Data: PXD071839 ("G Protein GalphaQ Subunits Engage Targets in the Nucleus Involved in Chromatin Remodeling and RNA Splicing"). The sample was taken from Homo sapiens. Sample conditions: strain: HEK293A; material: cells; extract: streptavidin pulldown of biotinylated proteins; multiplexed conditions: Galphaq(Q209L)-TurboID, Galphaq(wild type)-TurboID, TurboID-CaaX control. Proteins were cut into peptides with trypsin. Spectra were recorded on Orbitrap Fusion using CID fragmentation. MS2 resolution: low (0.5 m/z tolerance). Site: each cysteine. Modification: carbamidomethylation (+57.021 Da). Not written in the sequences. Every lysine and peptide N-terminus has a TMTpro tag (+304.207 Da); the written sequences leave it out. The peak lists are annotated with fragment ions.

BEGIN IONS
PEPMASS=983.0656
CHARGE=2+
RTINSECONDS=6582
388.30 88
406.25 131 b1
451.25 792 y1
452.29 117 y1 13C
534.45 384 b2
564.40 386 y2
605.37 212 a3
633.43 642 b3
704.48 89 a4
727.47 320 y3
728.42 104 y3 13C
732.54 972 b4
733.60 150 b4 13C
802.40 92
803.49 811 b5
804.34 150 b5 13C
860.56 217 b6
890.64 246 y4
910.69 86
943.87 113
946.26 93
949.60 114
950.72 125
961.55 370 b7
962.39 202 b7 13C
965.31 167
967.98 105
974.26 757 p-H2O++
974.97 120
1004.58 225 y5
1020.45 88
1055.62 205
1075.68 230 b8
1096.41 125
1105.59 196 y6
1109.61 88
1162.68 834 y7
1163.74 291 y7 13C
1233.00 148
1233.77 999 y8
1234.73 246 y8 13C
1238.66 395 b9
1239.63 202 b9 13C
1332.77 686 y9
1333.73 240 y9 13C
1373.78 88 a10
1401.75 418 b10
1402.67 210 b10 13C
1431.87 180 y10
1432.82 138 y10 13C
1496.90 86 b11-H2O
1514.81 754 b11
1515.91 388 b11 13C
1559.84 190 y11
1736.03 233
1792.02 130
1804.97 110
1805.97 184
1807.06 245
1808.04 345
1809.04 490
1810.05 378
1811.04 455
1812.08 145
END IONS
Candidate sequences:
1. TQVVAGTNYYIK, probability 99%
Mods: only the fixed ones
Chemical formula: C78[13C]14H147N17[15N]4O25
Calculated mass: 1964.1228 Da
Source protein: Cystatin-A (CSTA, P01040)
Residues: 45-56
Measured neutral mass: 1964.117 Da